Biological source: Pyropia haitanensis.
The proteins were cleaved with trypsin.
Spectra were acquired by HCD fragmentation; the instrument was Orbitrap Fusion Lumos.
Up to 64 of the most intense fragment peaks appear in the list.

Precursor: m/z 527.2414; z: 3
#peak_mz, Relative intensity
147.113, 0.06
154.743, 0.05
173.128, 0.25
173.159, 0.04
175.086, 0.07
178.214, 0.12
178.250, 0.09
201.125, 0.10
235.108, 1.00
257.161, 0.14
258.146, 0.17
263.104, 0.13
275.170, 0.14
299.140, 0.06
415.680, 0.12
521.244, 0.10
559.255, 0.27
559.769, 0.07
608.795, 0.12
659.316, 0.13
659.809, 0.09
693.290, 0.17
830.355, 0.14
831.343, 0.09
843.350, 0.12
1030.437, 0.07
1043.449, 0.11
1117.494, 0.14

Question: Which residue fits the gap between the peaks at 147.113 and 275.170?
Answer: Gap: 128.057 | Match: glutamine (Q) | Residue mass: 128.059

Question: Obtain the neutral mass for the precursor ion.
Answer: Subtract 1.00728 from the m/z and multiply the result by 3: 1578.702 Da.

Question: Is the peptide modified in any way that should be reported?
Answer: No reportable modification.

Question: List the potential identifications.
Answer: {"DFTVSSLHGDMDQK": "confident"}

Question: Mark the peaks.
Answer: 235.108: a2, 559.255: y10^2+, 173.128: int(TV-CO), 693.290: y6, 258.146: y2-NH3, 257.161: y2-H2O, 1117.494: y10, 275.170: y2, 830.355: y7, 659.316: y12^2+, 263.104: b2, 415.680: y7^2+, 608.795: y11^2+, 521.244: y4, 201.125: int(TV), 147.113: y1

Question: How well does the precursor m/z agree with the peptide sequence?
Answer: The m/z should be 527.2401 in theory, so the error is +2.5 ppm.

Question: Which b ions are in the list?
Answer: b2.

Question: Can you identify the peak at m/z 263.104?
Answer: That peak, m/z 263.104, is b2: the first 2 residues (DF), charge 1+.

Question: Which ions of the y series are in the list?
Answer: y1, y2, y4, y6, y7, y10, y11 and y12.